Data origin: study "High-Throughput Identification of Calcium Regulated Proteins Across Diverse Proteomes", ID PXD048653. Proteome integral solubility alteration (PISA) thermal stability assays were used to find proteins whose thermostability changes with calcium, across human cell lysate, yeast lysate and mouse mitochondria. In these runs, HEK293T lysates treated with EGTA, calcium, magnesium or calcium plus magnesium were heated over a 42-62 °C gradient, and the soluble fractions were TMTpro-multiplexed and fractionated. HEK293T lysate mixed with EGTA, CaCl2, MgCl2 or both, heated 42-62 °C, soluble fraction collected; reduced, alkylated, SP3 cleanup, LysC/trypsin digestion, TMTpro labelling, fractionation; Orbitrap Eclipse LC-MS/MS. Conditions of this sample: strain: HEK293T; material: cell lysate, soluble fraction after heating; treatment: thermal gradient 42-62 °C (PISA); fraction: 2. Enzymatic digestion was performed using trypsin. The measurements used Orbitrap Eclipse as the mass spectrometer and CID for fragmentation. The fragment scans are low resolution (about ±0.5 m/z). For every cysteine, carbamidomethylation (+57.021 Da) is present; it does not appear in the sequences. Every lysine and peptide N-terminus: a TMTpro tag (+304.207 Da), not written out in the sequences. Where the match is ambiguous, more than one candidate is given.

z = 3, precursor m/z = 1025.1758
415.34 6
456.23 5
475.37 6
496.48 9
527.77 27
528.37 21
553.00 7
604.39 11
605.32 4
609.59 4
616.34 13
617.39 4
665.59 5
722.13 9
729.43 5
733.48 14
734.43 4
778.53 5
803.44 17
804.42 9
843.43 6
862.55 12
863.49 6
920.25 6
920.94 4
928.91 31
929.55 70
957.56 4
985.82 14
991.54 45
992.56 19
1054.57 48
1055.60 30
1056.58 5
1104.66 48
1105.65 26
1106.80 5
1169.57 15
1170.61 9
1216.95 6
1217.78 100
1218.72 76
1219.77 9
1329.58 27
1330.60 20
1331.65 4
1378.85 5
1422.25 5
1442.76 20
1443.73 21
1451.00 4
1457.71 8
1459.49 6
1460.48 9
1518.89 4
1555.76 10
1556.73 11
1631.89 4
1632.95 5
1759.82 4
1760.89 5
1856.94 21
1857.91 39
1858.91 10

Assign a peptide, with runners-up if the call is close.
  GIEEEEILPGFILCDPNNLCHSGR - 99%

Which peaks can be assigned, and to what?
1217.78 -> b8, 1218.72 -> b8 iso1, 1054.57 -> y9, 1104.66 -> b7, 991.54 -> b6, 928.91 -> y16²⁺, 1055.60 -> y9 iso1, 1329.58 -> y11, 527.77 -> y9²⁺, 1105.65 -> b7 iso1, 1856.94 -> y16, 1443.73 -> y12 iso1, 1330.60 -> y11 iso1, 1442.76 -> y12, 992.56 -> b6 iso1, 1169.57 -> y10, 985.82 -> y17²⁺, 733.48 -> b4, 616.34 -> y5, 862.55 -> b5, 1556.73 -> y13 iso1, 604.39 -> b3, 1555.76 -> y13, 722.13 -> y12²⁺, 1170.61 -> y10 iso1, 496.48 -> b6²⁺, 553.00 -> b7²⁺, 843.43 -> y7, 475.37 -> b2, 863.49 -> b5 iso1, 456.23 -> y4, 729.43 -> y6, 1632.95 -> b12 iso1, 665.59 -> y11²⁺, 778.53 -> y13²⁺, 1760.89 -> y15 iso1, 1518.89 -> b11, 1631.89 -> b12, 605.32 -> b3 iso1, 1759.82 -> y15, 957.56 -> y8, 617.39 -> y5 iso1, 734.43 -> b4 iso1

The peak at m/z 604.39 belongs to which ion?
You are looking at b3 at m/z 604.39, which corresponds to the first 3 residues (GIE), charge 1+.

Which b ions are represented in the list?
b2, b3, b4, b5, b6, b7, b8, b11 and b12.

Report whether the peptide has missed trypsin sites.
It has none.

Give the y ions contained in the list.
y4, y5, y6, y7, y8, y9, y10, y11, y12, y13, y15, y16 and y17.